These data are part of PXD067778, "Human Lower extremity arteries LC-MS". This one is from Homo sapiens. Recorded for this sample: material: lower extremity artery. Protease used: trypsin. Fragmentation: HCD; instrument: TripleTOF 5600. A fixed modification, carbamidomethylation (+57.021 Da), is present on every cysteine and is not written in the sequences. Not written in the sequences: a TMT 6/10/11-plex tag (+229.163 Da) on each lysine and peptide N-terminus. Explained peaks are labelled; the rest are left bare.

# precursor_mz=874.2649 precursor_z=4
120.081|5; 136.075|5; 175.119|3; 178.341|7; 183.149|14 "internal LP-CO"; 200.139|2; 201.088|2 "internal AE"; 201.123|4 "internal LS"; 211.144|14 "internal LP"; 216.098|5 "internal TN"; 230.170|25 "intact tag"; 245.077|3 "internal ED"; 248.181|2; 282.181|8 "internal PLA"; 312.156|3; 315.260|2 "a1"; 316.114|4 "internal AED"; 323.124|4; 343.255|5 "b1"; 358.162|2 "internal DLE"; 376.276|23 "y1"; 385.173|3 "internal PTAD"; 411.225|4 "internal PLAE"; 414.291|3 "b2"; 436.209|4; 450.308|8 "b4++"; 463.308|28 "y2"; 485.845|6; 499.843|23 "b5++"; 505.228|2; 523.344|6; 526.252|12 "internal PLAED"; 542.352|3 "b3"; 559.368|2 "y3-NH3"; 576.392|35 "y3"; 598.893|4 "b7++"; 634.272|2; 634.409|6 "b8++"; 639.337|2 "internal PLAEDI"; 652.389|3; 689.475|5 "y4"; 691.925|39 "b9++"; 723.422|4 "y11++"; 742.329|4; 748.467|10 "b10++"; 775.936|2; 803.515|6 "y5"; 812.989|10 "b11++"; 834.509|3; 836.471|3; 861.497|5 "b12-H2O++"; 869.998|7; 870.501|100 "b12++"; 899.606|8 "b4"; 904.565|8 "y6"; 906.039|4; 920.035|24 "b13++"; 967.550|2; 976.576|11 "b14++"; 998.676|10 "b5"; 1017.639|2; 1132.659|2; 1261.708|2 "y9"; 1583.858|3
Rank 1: LAQKVPTADLEDVLPLAEDITNILSK
Chance of being right: 0.99
PTMs: only the fixed ones | Molecular formula: C149[13C]12H272N33[15N]3O48 | Intensity explained: 85% | Bond coverage: 21 of 25 | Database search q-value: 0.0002 | Source protein: Vitamin D-binding protein (GC, P02774) | Protein positions: 239-264 | Measured neutral mass: 3493.030 Da